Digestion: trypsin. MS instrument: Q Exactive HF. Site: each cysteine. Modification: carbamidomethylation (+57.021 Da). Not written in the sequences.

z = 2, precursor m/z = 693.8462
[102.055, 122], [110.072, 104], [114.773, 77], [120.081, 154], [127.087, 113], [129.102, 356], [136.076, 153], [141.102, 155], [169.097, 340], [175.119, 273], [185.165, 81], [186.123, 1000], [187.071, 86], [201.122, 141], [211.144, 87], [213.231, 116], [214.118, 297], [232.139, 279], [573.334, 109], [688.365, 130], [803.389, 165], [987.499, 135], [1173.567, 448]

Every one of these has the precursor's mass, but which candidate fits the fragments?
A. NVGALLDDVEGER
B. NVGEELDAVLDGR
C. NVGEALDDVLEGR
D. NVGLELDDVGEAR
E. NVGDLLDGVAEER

C: NVGEALDDVLEGR. Ion matches (b and y): 3 for A, 5 for B, 8 for C, 3 for D and 3 for E.

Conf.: 99%
Explained peaks: 175.119 is y1+ | 232.139 is y2+ | 573.334 is y5+ | 688.365 is y6+ | 803.389 is y7+ | 987.499 is y9+ | 1173.567 is y11+ | 214.118 is b2+ | 186.123 is a2+ | 187.071 is internal GE | 102.055 is immonium E